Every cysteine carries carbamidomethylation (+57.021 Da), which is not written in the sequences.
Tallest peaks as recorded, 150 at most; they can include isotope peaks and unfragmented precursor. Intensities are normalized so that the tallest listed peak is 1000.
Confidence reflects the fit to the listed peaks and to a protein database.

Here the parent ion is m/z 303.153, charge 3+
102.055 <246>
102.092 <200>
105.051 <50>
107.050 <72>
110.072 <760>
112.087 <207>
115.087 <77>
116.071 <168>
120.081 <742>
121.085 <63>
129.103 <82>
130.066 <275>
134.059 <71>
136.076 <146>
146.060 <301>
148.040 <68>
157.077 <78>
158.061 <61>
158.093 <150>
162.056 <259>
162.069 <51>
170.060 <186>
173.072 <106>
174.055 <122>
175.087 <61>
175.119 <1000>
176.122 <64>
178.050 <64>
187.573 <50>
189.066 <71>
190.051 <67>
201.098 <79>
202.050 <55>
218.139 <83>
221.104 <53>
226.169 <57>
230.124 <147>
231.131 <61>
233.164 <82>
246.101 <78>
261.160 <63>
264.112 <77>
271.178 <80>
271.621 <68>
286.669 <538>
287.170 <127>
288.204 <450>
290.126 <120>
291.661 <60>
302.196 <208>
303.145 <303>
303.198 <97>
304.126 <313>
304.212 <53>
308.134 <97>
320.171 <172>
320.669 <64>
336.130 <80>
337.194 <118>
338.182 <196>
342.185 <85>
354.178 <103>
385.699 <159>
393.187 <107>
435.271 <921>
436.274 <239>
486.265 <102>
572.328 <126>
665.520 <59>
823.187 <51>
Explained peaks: y1 = 175.119, y3 = 435.271, H immonium = 110.072, F immonium = 120.081, y4++ = 286.669, y2 = 288.204, y3 isotope = 436.274, R-NH3 immonium = 112.087, y1-NH3 = 158.093, y4++ isotope = 287.170, y4 = 572.328, y5++ = 337.194, y3++ = 218.139, internal FI-CO = 233.164, y2-NH3 = 271.178, y1 isotope = 176.122, F immonium isotope = 121.085, internal FI = 261.160
Candidate peptides:
- M(ox)STHFIR - high
Elemental formula: C39H62N12O11S | Monoisotopic mass: 906.4382 Da | Bonds covered: 5 of 6 | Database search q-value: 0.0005 | Observed mass: 906.437 Da

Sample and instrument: Biological source: Arabidopsis thaliana. Digestion enzyme: trypsin. Data were collected with HCD fragmentation on Q Exactive HF-X.